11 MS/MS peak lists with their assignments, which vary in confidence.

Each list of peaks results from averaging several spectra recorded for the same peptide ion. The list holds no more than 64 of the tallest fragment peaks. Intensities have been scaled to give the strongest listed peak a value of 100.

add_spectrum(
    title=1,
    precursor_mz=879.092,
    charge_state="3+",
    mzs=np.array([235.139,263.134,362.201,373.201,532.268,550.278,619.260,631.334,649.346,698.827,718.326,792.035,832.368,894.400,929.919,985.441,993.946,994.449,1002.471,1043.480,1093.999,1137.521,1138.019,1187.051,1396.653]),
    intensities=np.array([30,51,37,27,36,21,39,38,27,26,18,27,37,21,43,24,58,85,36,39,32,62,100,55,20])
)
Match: VYVSTVQANNYPITC[+57.0215]TQWHPEK
Estimated probability: 0.90
Alternative assignments: none found
Peak assignments:
y3+	373.201
y11+	1396.653
y11++	698.827
y14++	894.400
y15++	929.919
y16++	993.946
y17++	1043.480
y18++	1093.999
y19++	1137.521
y20++	1187.051
b2+	263.134
b3+	362.201
b5+	550.278
b6+	649.346
y16-NH3++	985.441
b5-H2O+	532.268
b6-H2O+	631.334
a2+	235.139
y16++ isotope	994.449
y19++ isotope	1138.019

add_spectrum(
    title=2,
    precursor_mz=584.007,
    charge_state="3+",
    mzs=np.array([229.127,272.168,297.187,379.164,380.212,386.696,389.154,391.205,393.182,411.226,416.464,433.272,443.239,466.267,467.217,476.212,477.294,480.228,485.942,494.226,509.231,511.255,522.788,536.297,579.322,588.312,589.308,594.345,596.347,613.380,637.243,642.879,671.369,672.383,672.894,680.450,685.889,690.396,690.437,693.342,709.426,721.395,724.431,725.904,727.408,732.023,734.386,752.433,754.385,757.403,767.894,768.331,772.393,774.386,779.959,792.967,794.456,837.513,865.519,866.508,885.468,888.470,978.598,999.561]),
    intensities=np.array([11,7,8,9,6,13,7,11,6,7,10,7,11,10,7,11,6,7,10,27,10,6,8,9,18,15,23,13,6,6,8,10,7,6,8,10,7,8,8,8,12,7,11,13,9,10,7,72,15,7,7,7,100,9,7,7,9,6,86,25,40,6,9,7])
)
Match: WLKPGGLILPSHATLF
Estimated probability: 0.90
Alternative assignments: none found
Peak assignments:
y3+	380.212
y5+	588.312
y7+	772.393
y7++	386.696
y8+	885.468
y8++	443.239
y14++	725.904
b7+	752.433
b8+	865.519
b9+	978.598
b13++	685.889
b15++	792.967
y7-H2O+	754.385
b3-NH3+	411.226
b14-H2O++	727.408
a2+	272.168
a7+	724.431
a8+	837.513
int PSHA	393.182
int PSHAT	494.226
b8+ isotope	866.508

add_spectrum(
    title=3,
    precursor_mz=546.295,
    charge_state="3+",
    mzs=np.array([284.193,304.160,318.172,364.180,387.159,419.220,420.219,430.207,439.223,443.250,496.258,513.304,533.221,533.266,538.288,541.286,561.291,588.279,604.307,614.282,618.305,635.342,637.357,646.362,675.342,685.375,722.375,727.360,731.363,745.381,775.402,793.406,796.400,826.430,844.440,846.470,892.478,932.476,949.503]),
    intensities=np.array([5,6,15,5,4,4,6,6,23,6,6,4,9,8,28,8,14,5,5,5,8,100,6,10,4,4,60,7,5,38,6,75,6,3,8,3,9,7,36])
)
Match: VIAGEAFGVASPVYTR
Estimated probability: 0.99
Alternative assignments: none found
Peak assignments:
y3+	439.223
y4+	538.288
y5+	635.342
y5++	318.172
y6+	722.375
y7+	793.406
y8+	892.478
y9+	949.503
b3+	284.193
b6+	541.286
b8+	745.381
b9+	844.440
y5-NH3+	618.305
y7-H2O+	775.402
y9-NH3+	932.476
b8-H2O+	727.360
b9-H2O+	826.430
int FGV	304.160
int VYT	364.180

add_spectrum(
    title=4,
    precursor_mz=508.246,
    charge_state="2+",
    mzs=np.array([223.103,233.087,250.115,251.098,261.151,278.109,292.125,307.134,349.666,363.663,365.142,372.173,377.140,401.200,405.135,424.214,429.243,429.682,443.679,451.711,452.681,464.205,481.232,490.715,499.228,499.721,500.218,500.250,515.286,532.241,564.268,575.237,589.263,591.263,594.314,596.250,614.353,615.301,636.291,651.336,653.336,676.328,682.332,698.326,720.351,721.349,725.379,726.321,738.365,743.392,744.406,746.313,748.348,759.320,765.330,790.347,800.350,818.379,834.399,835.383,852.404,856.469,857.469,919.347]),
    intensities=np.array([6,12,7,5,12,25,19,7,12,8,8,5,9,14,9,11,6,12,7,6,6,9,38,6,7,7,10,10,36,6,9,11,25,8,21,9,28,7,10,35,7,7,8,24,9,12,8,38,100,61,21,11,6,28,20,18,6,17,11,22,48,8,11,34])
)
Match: YNSGIGYNK
Estimated probability: 0.99
Alternative assignments: none found
Peak assignments:
y2+	261.151
y3+	424.214
y4+	481.232
y5+	594.314
y6+	651.336
y7+	738.365
y8+	852.404
b2+	278.109
b3+	365.142
y4-NH3+	464.205
y7-H2O+	720.351
y8-H2O+	834.399
y8-NH3+	835.383
b4-NH3+	405.135
b6-NH3+	575.237
a2+	250.115
parent-H2O++	499.228
parent-NH3++	499.721

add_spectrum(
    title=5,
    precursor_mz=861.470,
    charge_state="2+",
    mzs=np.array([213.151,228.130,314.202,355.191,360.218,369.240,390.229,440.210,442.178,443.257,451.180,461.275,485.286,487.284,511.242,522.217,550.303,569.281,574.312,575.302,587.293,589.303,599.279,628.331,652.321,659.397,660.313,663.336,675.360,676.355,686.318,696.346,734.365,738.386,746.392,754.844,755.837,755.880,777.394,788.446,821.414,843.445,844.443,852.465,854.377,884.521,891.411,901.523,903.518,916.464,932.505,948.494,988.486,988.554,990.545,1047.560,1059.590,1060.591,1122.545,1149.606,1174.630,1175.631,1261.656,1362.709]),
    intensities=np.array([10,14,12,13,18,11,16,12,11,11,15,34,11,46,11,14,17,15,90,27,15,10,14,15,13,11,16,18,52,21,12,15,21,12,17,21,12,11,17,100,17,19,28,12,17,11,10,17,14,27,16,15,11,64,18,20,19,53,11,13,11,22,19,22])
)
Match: VLFTSDASLLTSPATAK
Estimated probability: 0.99
Alternative assignments: none found
Peak assignments:
y4+	390.229
y5+	487.284
y6+	574.312
y7+	675.360
y8+	788.446
y9+	901.523
y10+	988.554
y11+	1059.590
y12+	1174.630
y13+	1261.656
y14+	1362.709
b2+	213.151
b3+	360.218
b4+	461.275
b6+	663.336
b7+	734.365
b8+	821.414
b10+	1047.560
y9-NH3+	884.521
y15-H2O++	746.392
b4-H2O+	443.257
b9-H2O+	916.464
parent-H2O++	852.465
int SLL	314.202
int FTSD	451.180
y7+ isotope	676.355

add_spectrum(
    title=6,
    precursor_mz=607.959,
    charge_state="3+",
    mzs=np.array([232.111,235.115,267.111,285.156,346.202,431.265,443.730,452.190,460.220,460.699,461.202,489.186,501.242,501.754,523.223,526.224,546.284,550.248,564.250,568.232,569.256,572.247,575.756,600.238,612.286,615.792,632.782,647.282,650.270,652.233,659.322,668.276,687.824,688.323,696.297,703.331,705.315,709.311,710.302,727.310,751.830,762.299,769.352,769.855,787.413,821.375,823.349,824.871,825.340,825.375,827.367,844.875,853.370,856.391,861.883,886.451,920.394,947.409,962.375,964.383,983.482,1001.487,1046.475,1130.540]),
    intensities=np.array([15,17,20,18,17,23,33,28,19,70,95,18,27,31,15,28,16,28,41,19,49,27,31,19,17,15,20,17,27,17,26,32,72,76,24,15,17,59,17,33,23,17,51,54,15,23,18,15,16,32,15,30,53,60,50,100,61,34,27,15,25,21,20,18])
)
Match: VGQYGSTQDPDKAEAQK
Estimated probability: 0.99
Alternative assignments: none found
Peak assignments:
y3+	346.202
y5+	546.284
y8+	886.451
y8++	443.730
y9+	1001.487
y9++	501.242
y11++	615.792
y12++	659.322
y13++	687.824
y14++	769.352
y16++	861.883
b3+	285.156
b8+	821.375
y9-H2O+	983.482
y15-NH3++	824.871
y16-NH3++	853.370
int PDKAEA	612.286
y13++ isotope	688.323
y14++ isotope	769.855

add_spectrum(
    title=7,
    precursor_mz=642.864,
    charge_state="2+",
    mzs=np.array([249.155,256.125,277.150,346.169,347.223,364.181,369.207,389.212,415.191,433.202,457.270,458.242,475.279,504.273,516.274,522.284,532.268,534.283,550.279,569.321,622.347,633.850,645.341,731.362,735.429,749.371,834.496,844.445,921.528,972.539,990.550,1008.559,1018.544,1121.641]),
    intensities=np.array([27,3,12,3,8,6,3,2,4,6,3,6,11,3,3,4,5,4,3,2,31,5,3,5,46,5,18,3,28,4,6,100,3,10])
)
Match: YLSSVLFQSIK
Estimated probability: 0.99
Alternative assignments: none found
Peak assignments:
y3+	347.223
y4+	475.279
y5+	622.347
y6+	735.429
y7+	834.496
y8+	921.528
y9+	1008.559
y10+	1121.641
b2+	277.150
b3+	364.181
b5+	550.279
y4-H2O+	457.270
y9-H2O+	990.550
b3-H2O+	346.169
b4-H2O+	433.202
b5-H2O+	532.268
a2+	249.155
a5+	522.284
parent-H2O++	633.850
int LFQ	389.212

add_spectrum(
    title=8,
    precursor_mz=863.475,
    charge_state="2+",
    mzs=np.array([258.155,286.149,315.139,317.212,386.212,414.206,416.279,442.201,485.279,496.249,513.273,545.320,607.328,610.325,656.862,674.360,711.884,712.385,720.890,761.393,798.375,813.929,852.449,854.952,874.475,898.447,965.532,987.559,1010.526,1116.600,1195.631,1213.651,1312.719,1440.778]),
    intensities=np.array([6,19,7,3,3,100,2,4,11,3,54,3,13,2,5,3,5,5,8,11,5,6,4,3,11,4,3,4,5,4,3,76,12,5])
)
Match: VWQVPEILSEEVLGK
Estimated probability: 0.99
Alternative assignments: none found
Peak assignments:
y3+	317.212
y4+	416.279
y5+	545.320
y6+	674.360
y7+	761.393
y8+	874.475
y9+	987.559
y10+	1116.600
y11+	1213.651
y11++	607.328
y12+	1312.719
y12++	656.862
y13+	1440.778
y13++	720.890
y14++	813.929
b2+	286.149
b3+	414.206
b4+	513.273
b5+	610.325
b7+	852.449
b8+	965.532
y9-H2O++	485.279
y11-H2O+	1195.631
y13-H2O++	711.884
b4-NH3+	496.249
a2+	258.155
a3+	386.212
parent-NH3++	854.952
int WQ	315.139
y13-H2O++ isotope	712.385

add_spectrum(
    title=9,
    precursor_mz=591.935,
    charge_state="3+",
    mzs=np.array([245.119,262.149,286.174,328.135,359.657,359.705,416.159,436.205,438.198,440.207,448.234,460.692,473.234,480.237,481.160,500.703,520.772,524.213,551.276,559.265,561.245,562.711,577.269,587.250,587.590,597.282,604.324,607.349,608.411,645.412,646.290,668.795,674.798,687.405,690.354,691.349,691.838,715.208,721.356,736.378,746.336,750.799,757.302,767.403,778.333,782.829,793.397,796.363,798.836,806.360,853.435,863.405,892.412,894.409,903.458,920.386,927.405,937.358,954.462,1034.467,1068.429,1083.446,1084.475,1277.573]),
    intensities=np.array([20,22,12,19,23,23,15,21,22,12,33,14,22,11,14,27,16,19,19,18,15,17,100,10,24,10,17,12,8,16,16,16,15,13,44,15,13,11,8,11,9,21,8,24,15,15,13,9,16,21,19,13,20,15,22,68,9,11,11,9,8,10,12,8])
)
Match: YYLHNN[+0.9840]DYLEIC[+57.0215]R
Estimated probability: 0.75
Alternative assignments: YYLHN[+0.9840]NDYLEIC[+57.0215]R (prob. 0.25)
Peak assignments for the leading candidate:
y3+	448.234
y5+	690.354
y6+	853.435
y8+	1083.446
b3+	440.207
b4+	577.269
b6+	806.360
b8+	1084.475
b4-H2O+	559.265
y5+ isotope	691.349

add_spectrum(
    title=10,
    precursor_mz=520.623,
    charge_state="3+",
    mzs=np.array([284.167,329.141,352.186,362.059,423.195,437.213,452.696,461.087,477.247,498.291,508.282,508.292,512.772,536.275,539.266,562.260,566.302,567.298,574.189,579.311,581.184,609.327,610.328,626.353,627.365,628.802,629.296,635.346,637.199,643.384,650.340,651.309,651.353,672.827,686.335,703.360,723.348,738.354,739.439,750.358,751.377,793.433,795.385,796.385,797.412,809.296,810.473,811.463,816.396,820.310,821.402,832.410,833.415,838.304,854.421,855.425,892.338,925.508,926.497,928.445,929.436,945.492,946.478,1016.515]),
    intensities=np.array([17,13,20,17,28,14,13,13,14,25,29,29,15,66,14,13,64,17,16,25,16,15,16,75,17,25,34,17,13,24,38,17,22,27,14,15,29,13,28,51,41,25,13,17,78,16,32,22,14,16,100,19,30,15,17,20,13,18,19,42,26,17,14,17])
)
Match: VHN[+0.9840]AIVDALQTLHK
Estimated probability: 0.99
Alternative assignments: none found
Peak assignments:
y2+	284.167
y4+	498.291
y5+	626.353
y6+	739.439
y7+	810.473
y8+	925.508
y9++	512.772
b4+	423.195
b5+	536.275
b6+	635.346
b7+	750.358
b8+	821.402
y5-NH3+	609.327
y7-NH3+	793.433
a5+	508.282
int HN[+0.9840]AI	437.213
y5+ isotope	627.365
y7+ isotope	811.463
y8+ isotope	926.497

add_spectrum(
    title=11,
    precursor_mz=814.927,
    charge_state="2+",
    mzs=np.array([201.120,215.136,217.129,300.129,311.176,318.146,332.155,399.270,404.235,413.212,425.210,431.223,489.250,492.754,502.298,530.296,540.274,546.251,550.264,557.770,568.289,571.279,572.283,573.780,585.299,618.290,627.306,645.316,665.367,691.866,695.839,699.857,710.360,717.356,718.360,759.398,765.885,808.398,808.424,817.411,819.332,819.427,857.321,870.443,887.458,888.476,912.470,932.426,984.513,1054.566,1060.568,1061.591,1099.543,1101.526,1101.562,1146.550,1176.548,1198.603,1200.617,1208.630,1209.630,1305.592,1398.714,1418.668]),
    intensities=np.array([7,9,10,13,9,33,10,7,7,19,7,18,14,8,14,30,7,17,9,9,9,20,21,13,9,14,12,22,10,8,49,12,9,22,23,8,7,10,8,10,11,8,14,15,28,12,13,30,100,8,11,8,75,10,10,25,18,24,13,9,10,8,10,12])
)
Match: VMSLVDPGIVEGWAR
Estimated probability: 0.99
Alternative assignments: none found
Peak assignments:
y4+	489.250
y5+	618.290
y6+	717.356
y8+	887.458
y9+	984.513
y9++	492.754
y10+	1099.543
y10++	550.264
y11+	1198.603
y13+	1398.714
y13++	699.857
b3+	318.146
b4+	431.223
b5+	530.296
b6+	645.316
b9+	912.470
y8-NH3+	870.443
b3-H2O+	300.129
b4-H2O+	413.212
b6-H2O+	627.306
a5+	502.298
int SL	201.120
int MSL	332.155
y8+ isotope	888.476

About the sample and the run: The sample is from Zea mays. Fragmentation = CID.